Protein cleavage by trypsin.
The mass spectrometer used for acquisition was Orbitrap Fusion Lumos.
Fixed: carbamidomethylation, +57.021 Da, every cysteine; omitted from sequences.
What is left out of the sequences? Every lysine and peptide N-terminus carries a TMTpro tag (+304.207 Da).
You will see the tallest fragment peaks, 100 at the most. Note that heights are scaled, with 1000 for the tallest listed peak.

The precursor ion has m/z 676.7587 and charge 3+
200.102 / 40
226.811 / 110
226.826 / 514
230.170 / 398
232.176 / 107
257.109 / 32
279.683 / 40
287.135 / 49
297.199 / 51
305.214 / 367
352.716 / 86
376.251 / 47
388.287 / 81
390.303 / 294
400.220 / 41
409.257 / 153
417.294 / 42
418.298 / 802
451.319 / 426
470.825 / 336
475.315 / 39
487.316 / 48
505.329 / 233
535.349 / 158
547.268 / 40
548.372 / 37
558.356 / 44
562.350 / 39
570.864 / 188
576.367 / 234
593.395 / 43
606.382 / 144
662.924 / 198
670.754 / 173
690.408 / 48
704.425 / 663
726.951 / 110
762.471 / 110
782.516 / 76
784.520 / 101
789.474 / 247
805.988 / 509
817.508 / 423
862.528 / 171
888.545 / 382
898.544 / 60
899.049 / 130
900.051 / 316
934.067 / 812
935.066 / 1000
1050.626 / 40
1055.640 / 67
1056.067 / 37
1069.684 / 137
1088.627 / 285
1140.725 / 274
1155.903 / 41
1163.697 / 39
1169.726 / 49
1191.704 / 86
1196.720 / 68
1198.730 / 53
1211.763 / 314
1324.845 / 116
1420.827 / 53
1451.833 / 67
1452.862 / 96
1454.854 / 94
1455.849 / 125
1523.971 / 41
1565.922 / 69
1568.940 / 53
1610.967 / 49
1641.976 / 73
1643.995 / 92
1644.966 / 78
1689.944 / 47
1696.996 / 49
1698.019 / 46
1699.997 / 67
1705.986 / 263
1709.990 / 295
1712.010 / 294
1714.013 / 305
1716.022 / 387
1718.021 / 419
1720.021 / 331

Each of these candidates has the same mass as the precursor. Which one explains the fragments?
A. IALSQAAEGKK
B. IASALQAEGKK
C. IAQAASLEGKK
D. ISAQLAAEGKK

Answer: D, ISAQLAAEGKK. b and y ion matches: 15 for A, 14 for B, 9 for C and 22 for D.

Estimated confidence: secure
Peak labels: y1 +K 451.319; y3++ +GK 470.825; y4 +E 1069.684; y4++ 535.349; y5 +A 1140.725; y5++ 570.864; y6 +A 1211.763; y6++ 606.382; y7 +L 1324.845; y7++ 662.924; y8++ +Q 726.951; y9++ +A 762.471; y10 +S 1610.967; y10++ 805.988; b1 +I 418.298; b2 +S 505.329; b3 +A 576.367; b4 +Q 704.425; b5 +L 817.508; b6 +A 888.545; b8 +AE 1088.627; b10++ +GK 789.474; y5-NH3++ 562.350; b2-H2O 487.316; b3-H2O 558.356; a1 390.303; a3 548.372; p-H2O+++ 670.754; internal AQ 200.102; internal SAQ 287.135; internal SAQL 400.220; internal AEGK 690.408; whole tag 305.214